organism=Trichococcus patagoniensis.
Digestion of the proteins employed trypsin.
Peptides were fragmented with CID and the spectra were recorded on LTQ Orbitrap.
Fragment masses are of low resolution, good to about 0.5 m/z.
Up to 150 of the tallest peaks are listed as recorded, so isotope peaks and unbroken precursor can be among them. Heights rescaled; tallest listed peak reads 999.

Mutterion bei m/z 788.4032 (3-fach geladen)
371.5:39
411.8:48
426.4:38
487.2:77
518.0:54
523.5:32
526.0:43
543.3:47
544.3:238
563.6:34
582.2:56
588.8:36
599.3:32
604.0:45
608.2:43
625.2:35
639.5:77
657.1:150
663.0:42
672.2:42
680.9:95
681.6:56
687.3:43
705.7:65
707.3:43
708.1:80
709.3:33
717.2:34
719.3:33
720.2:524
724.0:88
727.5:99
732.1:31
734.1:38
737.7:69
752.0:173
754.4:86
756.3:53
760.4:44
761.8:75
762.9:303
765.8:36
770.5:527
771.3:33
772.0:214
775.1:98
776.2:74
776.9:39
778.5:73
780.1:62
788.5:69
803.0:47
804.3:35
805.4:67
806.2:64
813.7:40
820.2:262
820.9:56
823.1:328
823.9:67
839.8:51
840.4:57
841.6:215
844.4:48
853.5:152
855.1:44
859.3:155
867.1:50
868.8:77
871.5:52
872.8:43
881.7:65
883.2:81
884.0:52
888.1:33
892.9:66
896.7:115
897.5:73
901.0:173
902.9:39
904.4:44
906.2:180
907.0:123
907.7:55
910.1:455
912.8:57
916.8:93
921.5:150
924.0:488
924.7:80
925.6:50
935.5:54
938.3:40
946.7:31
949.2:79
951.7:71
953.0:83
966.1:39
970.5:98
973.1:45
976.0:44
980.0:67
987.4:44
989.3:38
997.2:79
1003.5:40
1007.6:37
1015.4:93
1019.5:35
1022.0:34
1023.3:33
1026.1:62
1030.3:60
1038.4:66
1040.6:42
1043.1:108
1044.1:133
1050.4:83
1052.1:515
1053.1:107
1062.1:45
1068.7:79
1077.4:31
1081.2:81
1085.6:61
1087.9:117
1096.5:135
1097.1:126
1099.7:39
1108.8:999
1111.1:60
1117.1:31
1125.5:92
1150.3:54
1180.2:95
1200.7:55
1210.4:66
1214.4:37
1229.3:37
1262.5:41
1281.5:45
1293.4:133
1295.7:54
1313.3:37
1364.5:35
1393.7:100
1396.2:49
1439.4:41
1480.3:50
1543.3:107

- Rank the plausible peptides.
    AVSFFEAATPEYTEYIGQVIK	99%

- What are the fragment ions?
  y4 = 487.2, y5 +G = 544.3, y7 +YI = 820.2, y8 +E = 949.2, y9 +T = 1050.4, y12 +PEY = 1439.4, y12++ = 720.2, y13++ +T = 770.5, y15++ +AA = 841.6, y19++ = 1097.1, b6 = 680.9, b7 +A = 752.0, b8 +A = 823.1, b9 +T = 924.0, b11 +PE = 1150.3, b12 +Y = 1313.3, b14 +TE = 1543.3, b14++ = 772.0, b15++ +Y = 853.5, b16++ +I = 910.1, b19++ +GQV = 1052.1, b20++ +I = 1108.8, y19-H2O++ = 1087.9, b19-H2O++ = 1043.1, a7 = 724.0, y6 or b12++ = 657.1, y16++ or b9-H2O = 906.2